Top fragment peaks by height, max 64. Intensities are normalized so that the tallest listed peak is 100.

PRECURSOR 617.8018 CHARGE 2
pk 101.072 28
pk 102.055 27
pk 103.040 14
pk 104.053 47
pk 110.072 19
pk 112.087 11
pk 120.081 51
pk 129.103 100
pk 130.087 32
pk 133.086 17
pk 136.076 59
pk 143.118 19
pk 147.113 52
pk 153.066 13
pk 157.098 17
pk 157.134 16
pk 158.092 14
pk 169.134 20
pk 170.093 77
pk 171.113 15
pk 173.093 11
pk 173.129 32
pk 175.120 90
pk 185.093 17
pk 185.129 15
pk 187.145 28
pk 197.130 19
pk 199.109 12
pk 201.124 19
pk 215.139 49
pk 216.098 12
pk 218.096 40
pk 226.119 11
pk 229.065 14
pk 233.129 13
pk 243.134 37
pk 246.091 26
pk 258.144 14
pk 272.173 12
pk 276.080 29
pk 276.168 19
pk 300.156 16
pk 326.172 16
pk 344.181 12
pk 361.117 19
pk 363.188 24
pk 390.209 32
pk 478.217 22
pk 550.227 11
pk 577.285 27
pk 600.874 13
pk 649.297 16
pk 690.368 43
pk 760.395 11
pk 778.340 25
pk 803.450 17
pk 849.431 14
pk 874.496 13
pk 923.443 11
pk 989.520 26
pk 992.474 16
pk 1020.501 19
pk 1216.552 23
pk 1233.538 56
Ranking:
1. NMDAIIVDSEK	very strong
Mods: none
Chemical formula: C51H87N13O20S
Intensity explained: 34%
Cleavages seen: 8 of 10
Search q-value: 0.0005
From protein: Structural maintenance of chromosomes protein 1A (SMC1A, Q14683)
Protein's organism: Homo sapiens
Neutral mass: 1233.589 Da
Order not fixed by the main ion series: N1-M2, S9-E10
Marked peaks:
129.103  y1-H2O
147.113  y1
104.053  immonium M
690.368  y6
218.096  a2
130.087  y1-NH3
577.285  y5
102.055  immonium E
989.520  y9
246.091  b2
363.188  y3
478.217  y4
361.117  b3
803.450  y7
300.156  DAI internal
258.144  y2-H2O
229.065  b2-NH3
874.496  y8

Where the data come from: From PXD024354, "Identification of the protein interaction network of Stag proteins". The sample derives from Homo sapiens. Experimental condition: strain: HCT116 RAD21-mAID-mClover OsTIR1; material: chromatin-bound protein immunoprecipitate. The proteins had been digested by trypsin. Recorded on Q Exactive. Multiply charged fragments may be listed at their singly charged m/z, since the data were charge-deconvoluted.